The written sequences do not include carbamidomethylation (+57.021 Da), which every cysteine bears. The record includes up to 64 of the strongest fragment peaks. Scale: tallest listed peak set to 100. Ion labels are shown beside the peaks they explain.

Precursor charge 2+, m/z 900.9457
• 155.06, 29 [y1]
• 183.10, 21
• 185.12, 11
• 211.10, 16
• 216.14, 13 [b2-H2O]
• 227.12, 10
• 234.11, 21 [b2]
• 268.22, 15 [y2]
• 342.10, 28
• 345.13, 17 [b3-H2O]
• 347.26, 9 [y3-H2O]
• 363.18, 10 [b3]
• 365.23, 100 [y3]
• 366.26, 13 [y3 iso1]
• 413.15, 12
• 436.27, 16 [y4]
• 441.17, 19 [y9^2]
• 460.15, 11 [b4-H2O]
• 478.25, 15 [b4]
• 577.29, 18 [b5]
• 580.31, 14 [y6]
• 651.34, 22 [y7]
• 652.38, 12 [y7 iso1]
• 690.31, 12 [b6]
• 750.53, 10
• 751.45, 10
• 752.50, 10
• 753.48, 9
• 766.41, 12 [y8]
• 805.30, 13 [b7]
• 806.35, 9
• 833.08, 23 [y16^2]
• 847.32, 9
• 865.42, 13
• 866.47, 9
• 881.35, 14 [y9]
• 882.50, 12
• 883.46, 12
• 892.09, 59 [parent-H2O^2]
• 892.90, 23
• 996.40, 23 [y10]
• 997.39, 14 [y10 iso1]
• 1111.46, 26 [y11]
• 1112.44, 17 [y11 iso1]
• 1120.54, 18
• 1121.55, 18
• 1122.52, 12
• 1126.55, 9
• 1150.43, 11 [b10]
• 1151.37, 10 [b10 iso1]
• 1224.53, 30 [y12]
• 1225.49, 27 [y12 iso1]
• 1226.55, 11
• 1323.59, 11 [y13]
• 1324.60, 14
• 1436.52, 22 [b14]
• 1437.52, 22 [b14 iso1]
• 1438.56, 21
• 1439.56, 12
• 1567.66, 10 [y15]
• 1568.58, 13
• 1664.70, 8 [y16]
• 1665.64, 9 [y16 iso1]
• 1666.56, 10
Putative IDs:
* K[+8.0142]PEDVLDDDDAGSAPLK[+8.0142]: 99%
Elemental formula: C63[13C]12H121N15[15N]4O31 | Precursor mass error: +0.5 ppm | Protein match: Basigin (BSG, P35613) | Protein positions: 350-366 | Taxon: Homo sapiens

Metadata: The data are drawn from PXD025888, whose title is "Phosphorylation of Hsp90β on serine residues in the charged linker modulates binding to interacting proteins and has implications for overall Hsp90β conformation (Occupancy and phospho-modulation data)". The biological source of the sample is Homo sapiens. The experiment used Orbitrap Fusion as its mass spectrometer. Fragment m/z values are accurate only to about 0.5.